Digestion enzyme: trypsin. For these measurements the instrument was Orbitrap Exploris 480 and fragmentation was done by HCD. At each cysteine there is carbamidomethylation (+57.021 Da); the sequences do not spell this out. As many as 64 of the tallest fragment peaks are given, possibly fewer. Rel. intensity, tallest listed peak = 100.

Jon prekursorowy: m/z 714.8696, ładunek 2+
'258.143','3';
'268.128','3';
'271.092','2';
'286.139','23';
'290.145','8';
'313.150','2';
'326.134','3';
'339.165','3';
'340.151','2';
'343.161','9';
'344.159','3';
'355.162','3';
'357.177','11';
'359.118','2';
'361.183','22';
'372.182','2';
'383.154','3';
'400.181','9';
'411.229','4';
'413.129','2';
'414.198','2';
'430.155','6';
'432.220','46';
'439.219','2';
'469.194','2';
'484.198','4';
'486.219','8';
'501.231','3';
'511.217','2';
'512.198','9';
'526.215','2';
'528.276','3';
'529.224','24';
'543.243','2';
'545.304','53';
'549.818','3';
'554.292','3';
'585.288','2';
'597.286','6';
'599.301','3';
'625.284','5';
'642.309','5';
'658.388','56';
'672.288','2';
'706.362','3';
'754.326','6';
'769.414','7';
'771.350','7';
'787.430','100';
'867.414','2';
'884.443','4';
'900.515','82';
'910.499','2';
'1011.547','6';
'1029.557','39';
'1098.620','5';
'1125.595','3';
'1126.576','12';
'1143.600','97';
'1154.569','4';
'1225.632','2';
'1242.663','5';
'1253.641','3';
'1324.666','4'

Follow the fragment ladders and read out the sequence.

The 2+ precursor at m/z 714.8696 corresponds to a neutral mass of 1427.725 Da.

y ladder, starting at 19.018 for water plus a proton, read from the C-terminus:
y2 290.145: +271.127 = a gap that could be D + R
y3 361.183: +71.038 = A
y4 432.220: +71.037 = A
y5 545.304: +113.084 = L/I
y6 658.388: +113.084 = L/I
y7 787.430: +129.042 = E
y8 900.515: +113.085 = L/I
y9 1029.557: +129.042 = E
y10 1143.600: +114.043 = N
y11 1242.663: +99.063 = V
Step from the final y ion to the whole peptide (MH+): 186.07 = a gap that could be W, or A + D, or E + G

Start at 1.007 (a proton) and follow the b series from the N-terminus:
b? 286.139: +285.132 = a gap that could be E + R, or V + W
b? 400.181: +114.042 = N
b? 529.224: +129.043 = E
b? 642.309: +113.085 = L/I
b? 771.350: +129.041 = E
b? 884.443: +113.093 = L/I

What the steps support is [gap 186.07]VNELELLAA[gap 271.127]; they leave the rest open. Mass does not tell L from I, so L stands for either.

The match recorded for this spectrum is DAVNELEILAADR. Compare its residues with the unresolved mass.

186.07: DA, 186.064 by calculation
271.127: DR, 271.128 by calculation
The peptide's calculated mass is 1427.726 Da.

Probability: 99%
Peak assignments:
a3: 258.143
b3-H2O: 268.128
b3: 286.139
y2: 290.145
int NEL-H2O: 339.165
int VNE: 343.161
y3-NH3: 344.159
int NEL: 357.177
y3: 361.183
b4-NH3: 383.154
b4: 400.181
int AVNE: 414.198
y4: 432.220
int NELE: 486.219
a5: 501.231
b5-H2O: 511.217
b5-NH3: 512.198
y5-NH3: 528.276
b5: 529.224
y5: 545.304
b6-NH3: 625.284
b6: 642.309
y6: 658.388
parent-NH3 2+: 706.362
b7-NH3: 754.326
y7-H2O: 769.414
b7: 771.350
y7: 787.430
b8-NH3: 867.414
b8: 884.443
y8: 900.515
y9-H2O: 1011.547
y9: 1029.557
y10-H2O: 1125.595
y10-NH3: 1126.576
y10: 1143.600
y11-NH3: 1225.632
y11: 1242.663